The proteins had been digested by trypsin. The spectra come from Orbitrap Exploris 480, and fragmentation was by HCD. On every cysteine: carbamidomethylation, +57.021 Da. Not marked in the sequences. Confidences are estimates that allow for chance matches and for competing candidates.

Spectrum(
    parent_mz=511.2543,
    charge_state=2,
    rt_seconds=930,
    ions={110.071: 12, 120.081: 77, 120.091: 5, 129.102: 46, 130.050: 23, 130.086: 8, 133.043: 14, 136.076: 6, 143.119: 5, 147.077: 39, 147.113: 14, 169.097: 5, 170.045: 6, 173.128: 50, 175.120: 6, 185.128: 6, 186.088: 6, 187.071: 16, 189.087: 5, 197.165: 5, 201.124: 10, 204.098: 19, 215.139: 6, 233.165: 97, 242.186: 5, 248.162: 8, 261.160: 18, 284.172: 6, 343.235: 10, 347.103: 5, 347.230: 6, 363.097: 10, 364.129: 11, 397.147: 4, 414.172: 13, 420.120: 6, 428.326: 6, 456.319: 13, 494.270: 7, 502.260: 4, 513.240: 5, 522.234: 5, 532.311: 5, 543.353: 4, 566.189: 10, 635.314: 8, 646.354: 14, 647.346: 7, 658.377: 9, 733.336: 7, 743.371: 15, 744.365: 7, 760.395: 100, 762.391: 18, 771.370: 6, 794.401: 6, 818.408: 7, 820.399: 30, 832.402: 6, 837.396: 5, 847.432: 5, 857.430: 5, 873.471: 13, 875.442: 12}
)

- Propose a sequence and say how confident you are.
  KITISDCGQ [very strong]

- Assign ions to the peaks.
  y1-NH3 = 130.050, imm C(cam) = 133.043, y1 = 147.077, y2-H2O = 186.088, y2-NH3 = 187.071, y2 = 204.098, b2 = 242.186, b3 = 343.235, y3-NH3 = 347.103, internal-SDC = 363.097, y3 = 364.129, internal-SDCG = 420.120, a4 = 428.326, b4 = 456.319, b5 = 543.353, y5 = 566.189, b6 = 658.377, b7 = 818.408